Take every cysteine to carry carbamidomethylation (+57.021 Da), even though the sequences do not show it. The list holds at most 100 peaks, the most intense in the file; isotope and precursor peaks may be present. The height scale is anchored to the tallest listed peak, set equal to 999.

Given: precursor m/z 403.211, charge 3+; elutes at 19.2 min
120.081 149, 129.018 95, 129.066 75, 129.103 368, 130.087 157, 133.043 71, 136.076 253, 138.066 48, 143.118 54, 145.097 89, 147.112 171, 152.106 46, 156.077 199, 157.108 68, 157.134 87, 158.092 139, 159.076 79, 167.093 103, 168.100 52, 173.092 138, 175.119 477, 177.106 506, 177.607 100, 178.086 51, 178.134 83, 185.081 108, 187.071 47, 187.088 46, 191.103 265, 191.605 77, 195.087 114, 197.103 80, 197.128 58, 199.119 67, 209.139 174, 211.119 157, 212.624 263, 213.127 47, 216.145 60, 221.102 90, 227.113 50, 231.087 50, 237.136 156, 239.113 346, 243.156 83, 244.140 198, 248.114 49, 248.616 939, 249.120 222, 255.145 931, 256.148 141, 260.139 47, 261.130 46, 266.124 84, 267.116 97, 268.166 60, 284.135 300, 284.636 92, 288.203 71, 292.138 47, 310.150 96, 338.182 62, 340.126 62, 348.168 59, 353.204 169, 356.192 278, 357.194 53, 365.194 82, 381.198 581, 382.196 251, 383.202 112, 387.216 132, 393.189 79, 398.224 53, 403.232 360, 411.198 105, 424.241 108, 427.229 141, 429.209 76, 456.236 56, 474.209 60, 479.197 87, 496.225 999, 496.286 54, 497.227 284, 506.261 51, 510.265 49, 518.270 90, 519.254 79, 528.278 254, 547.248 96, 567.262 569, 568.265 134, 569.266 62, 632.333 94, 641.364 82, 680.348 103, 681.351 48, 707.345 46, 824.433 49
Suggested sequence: RSHDALTATHV
Assignment confidence: confident
Elemental formula: C50H82N18O17
Explained intensity: 57%
Bond coverage: 8 of 10
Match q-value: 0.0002
Protein match: Large ribosomal subunit protein bL32 (rpmF, B4ETC5)
Residues: 17-27
Residues whose order the peaks leave open: R1-S2, H10-V11
Annotation: 145.097 internal-TA-CO; 159.076 internal-DA-CO; 173.092 internal-TA; 187.071 internal-DA; 191.103 b3^2+; 191.605 b3^2+ iso1; 211.119 internal-TH-CO; 216.145 a2; 221.102 internal-TH-H2O; 227.113 b2-NH3; 237.136 y2-H2O; 239.113 internal-TH; 244.140 b2; 248.616 b4^2+; 249.120 b4^2+ iso1; 255.145 y2; 256.148 y2 iso1; 284.135 b5^2+; 284.636 b5^2+ iso1; 292.138 internal-ATH-H2O; 310.150 internal-ATH; 338.182 y3-H2O; 340.126 internal-SHD; 353.204 a3; 356.192 y3; 357.194 y3 iso1; 381.198 b3; 382.196 b7-H2O^2+; 411.198 internal-TATH; 427.229 y4; 479.197 b4-NH3; 496.225 b4; 497.227 b4 iso1; 510.265 y5-H2O; 528.278 y5; 567.262 b5; 568.265 b5 iso1; 569.266 b5 iso2; 641.364 y6; 680.348 b6; 681.351 b6 iso1

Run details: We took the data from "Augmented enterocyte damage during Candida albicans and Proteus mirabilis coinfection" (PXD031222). The study's record names Candida albicans and Proteus mirabilis HI4320. Conditions of this sample: strain: HI4320; medium: KBM cell culture medium; treatment: none (unconditioned medium); time: 5 h. Proteolysis was carried out with trypsin. The instrument in this experiment was Q Exactive HF.